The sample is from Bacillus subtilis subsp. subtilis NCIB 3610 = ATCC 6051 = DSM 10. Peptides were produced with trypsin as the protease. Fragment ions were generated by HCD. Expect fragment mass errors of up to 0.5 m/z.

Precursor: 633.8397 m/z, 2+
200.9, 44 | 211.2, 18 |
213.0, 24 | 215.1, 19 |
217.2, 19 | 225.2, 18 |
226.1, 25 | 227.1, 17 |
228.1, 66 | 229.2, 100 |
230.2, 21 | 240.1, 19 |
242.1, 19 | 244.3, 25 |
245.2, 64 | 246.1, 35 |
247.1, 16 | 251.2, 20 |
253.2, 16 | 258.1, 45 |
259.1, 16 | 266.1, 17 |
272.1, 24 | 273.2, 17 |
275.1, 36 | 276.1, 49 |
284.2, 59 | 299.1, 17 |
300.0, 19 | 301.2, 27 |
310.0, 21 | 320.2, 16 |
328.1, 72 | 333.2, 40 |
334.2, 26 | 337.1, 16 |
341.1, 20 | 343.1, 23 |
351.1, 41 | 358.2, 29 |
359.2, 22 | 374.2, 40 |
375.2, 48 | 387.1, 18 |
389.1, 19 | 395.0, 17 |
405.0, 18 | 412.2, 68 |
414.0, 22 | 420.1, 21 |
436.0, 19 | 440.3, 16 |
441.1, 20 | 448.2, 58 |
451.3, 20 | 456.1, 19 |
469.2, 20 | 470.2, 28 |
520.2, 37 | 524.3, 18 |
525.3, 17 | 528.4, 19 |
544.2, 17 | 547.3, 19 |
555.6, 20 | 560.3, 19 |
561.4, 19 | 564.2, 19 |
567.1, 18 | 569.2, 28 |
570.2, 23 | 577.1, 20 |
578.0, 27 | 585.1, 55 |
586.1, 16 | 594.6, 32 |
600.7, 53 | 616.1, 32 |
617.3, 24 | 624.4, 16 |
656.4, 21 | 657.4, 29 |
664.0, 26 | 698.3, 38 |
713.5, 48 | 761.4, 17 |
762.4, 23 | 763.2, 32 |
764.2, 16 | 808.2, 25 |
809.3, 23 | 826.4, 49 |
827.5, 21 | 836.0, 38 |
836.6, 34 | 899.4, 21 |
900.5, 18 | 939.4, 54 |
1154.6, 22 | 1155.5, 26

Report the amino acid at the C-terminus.
K, that is, lysine.

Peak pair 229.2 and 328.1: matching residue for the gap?
The gap amounts to 98.9; the matching residue is valine (V) at residue mass 99.1.

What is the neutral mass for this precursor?
Result 1265.665 Da; calc: (m/z − 1.00728) × 2.

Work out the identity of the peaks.
b2 at 229.2 | b3 at 328.1 | y4 at 448.2 | y5 at 585.1 | y8 at 939.4 | y2 at 276.1 | y7 at 826.4 | y6 at 698.3 | y8^2 at 470.2 | y7 isotope at 827.5 | b4 at 441.1 | b2-H2O at 211.2 | y5 isotope at 586.1

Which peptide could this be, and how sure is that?
LDVIQLHGDEK (near certain)